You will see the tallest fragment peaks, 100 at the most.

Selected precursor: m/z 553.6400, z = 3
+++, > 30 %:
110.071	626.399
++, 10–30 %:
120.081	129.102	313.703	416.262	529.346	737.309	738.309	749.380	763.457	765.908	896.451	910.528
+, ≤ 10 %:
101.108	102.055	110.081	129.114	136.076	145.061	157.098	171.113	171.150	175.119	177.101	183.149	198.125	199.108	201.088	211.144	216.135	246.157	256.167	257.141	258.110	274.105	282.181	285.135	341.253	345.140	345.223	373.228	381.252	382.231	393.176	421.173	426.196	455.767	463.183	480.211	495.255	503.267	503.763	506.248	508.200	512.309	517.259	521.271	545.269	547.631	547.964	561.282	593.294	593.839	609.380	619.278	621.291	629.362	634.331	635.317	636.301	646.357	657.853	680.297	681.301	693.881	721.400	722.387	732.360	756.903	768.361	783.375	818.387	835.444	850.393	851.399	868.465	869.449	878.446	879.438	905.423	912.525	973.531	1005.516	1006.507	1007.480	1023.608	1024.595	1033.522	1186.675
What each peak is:
101.108,a1
102.055,imm(E)
110.071,imm(H)
120.081,imm(F)
129.114,imm(R)
136.076,imm(Y)
145.061,SG internal
171.113,AV internal
175.119,y1
183.149,PI-CO internal
198.125,b2-H2O
199.108,b2-NH3
201.088,EA internal
211.144,PI internal
216.135,b2
246.157,y2
257.141,FH-CO internal
258.110,GEA internal
274.105,SGE internal
282.181,PIA internal
285.135,FH internal
313.703,y6^2
345.140,SGEA internal
345.223,y3
381.252,PIAV internal
382.231,y7^2
416.262,y4
421.173,GEAY internal
455.767,y8^2
512.309,y9^2
517.259,b9^2
529.346,y5
547.631,precursor-H2O^3
547.964,precursor-NH3^3
561.282,YIFH internal
593.839,y10^2
619.278,b6-NH3
626.399,y6
629.362,y11^2
636.301,b6
657.853,b12^2
693.881,y12^2
722.387,y13^2
732.360,b7-NH3
749.380,b7
756.903,y14-H2O^2
763.457,y7
765.908,y14^2
878.446,b8-H2O
896.451,b8
910.528,y8
1005.516,a9
1023.608,y9
1033.522,b9
1186.675,y10
Proposed peptides:
1) KSGEAYIFHPIAVAR [0.99]
Modified residues: none
Elemental formula: C77H119N21O20
Calculated mass: 1657.8940 Da
Mass error: +2.5 ppm
Explained intensity: 73%
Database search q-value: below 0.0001
Protein: (P)ppGpp synthetase I, SpoT/RelA (Celly_0277, F0RH74)
Location: 53-67

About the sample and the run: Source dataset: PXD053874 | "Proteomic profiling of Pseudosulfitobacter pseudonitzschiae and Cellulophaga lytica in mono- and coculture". Species listed for the study: Cellulophaga lytica and Pseudosulfitobacter pseudonitzschiae. Sample details: material: cells from agar colonies; medium: RMAR agar (1.2% agar). The protease used was trypsin. MS instrument: Orbitrap Exploris 480 | fragmentation: HCD.